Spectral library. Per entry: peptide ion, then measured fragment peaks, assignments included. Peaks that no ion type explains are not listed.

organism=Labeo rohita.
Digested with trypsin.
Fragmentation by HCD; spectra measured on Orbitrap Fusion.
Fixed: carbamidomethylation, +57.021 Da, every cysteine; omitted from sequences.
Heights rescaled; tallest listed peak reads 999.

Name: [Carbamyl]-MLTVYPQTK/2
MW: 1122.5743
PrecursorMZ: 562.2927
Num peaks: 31
104.052 255 imm M
129.101 107 y1-H2O
130.085 66 y1-NH3
136.074 210 imm Y
147.057 351 a1
147.112 73 y1
173.127 121 int. TV-CO
175.052 665 b1
183.111 45 int. TV-H2O
187.143 86 int. LT-CO
197.127 38 int. LT-H2O
201.122 78 int. TV
215.137 77 int. LT
226.117 160 int. PQ
228.132 65 y4-H2O++
248.159 101 y2
288.135 236 b2
327.164 88 int. PQT
359.191 51 y3-NH3
371.172 357 b3-H2O
389.183 118 b3
455.257 56 y4-H2O
466.261 44 y8-H2O++
470.240 106 b4-H2O
473.268 999 y4
618.325 88 y5-H2O
619.309 54 y5-NH3
636.330 595 y5
735.398 228 y6
836.443 414 y7
949.528 197 y8
Match confidence: probable, 90%

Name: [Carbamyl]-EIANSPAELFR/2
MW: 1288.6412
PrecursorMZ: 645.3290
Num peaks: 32
102.054 140 imm E
120.079 107 imm F
141.100 34 int. PA-CO
145.060 197 a1
157.132 98 int. IA-CO
169.096 42 int. PA
173.054 999 b1
175.117 137 y1
185.126 81 int. IA
186.086 61 int. AN
202.080 70 int. NS
258.142 66 a2
273.116 74 int. ANS
286.137 648 b2
299.168 77 int. IAN
322.184 79 y2
357.174 193 b3
366.703 84 y6++
401.209 62 y7-H2O++
410.223 45 y7++
435.269 117 y3
558.250 56 b5
635.342 88 y5
732.397 743 y6
819.427 413 y7
915.463 67 y8-H2O
916.441 194 y8-NH3
933.470 881 y8
986.497 72 y9-H2O
987.484 270 y9-NH3
1004.506 641 y9
1117.583 119 y10
Match confidence: probable, 90%